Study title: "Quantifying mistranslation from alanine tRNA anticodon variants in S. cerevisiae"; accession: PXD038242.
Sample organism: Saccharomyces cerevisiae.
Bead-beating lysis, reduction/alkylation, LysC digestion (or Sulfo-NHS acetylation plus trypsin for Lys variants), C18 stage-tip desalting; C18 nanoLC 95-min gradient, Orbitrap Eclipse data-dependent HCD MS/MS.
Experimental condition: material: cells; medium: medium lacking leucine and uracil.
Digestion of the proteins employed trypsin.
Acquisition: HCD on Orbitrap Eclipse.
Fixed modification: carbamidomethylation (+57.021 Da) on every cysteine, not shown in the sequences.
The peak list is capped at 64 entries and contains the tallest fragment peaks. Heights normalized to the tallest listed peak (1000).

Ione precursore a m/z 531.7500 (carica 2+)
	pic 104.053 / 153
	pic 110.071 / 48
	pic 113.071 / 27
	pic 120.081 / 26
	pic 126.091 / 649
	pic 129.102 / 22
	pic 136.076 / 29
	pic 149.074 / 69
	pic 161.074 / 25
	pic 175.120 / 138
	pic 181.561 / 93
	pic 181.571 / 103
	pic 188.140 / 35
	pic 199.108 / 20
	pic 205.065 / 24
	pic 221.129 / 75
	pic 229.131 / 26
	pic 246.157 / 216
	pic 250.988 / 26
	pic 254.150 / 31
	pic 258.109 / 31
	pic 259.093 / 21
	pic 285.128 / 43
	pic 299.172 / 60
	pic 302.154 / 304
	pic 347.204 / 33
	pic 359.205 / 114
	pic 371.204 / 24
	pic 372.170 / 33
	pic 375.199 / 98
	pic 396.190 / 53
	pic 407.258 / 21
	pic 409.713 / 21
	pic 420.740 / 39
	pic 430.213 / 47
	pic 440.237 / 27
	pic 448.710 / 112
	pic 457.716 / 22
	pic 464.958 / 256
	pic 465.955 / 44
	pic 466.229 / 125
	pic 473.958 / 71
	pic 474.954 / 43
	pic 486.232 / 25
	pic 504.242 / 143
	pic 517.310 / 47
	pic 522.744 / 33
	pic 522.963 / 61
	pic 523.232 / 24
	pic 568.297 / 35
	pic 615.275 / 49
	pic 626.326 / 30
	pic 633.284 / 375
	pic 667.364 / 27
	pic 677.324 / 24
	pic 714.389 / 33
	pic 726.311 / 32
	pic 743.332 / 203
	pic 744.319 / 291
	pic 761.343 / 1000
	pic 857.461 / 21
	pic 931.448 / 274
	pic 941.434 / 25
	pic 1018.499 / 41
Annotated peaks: 104.053 is imm M | 126.091 is imm K(ac)-NH3 | 175.120 is y1 | 229.131 is y2-NH3 | 246.157 is y2 | 258.109 is internal QE | 259.093 is internal EE | 285.128 is b2-NH3 | 299.172 is internal K[Acetyl]Q | 302.154 is b2 | 372.170 is y6-H2O²⁺ | 375.199 is y3 | 430.213 is b3 | 457.716 is y7-NH3²⁺ | 466.229 is y7²⁺ | 486.232 is y4-H2O | 504.242 is y4 | 522.744 is precursor-H2O²⁺ | 523.232 is precursor-NH3²⁺ | 615.275 is y5-H2O | 633.284 is y5 | 743.332 is y6-H2O | 744.319 is y6-NH3 | 761.343 is y6 | 931.448 is y7
Peptide: MK[Acetyl]QEEEAR
Match confidence: 0.99
Calculated mass: 1061.4812 Da | Error: +4.0 ppm | Explained intensity: 70% | Cleavages seen: 7 of 7 | Protein: RNA polymerase-associated protein CTR9 (CTR9, P89105) | Location: 928-935 | Stretches of unproven order: none